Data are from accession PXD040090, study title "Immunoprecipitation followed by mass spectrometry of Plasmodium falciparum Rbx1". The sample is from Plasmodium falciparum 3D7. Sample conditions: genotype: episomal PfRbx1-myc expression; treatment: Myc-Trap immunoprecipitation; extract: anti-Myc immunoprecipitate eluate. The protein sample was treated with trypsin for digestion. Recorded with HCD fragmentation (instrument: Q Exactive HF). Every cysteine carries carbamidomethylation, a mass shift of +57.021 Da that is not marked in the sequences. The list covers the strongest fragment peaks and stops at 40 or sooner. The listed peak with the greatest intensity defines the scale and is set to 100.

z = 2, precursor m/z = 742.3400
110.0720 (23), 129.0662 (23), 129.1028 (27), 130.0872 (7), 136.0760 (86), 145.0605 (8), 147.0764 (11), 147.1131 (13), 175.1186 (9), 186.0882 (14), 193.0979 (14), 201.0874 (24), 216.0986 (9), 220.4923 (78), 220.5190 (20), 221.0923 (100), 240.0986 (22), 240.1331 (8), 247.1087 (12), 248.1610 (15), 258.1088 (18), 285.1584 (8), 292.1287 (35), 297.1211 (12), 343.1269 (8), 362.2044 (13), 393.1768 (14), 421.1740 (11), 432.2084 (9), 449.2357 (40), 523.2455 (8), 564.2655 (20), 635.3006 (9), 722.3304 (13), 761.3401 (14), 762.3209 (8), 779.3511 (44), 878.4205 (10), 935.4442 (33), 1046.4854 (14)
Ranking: {"YGAEQGVGSADSNTK": "near certain, 99%"}
Modifications: none | Elemental formula: C60H94N18O26 | Error: +4.6 ppm | Cleavages seen: 13 of 14 | Order taken from the database: Y1-G2
Fragment assignments: 147.1131 y1 | 248.1610 y2 | 362.2044 y3 | 449.2357 y4 | 564.2655 y5 | 635.3006 y6 | 722.3304 y7 | 779.3511 y8 | 878.4205 y9 | 935.4442 y10 | 221.0923 b2 | 292.1287 b3 | 421.1740 b4 | 129.1028 y1-18 | 130.0872 y1-17 | 432.2084 y4-17 | 761.3401 y8-18 | 762.3209 y8-17 | 1046.4854 y11-17 | 523.2455 y11-18^2 | 193.0979 a2 | 393.1768 a4 | 129.0662 internal GA | 145.0605 internal GS | 186.0882 internal QG | 201.0874 internal AE | 216.0986 internal NT | 240.0986 internal EQ-18 | 258.1088 internal EQ | 285.1584 internal QGV | 136.0760 imm Y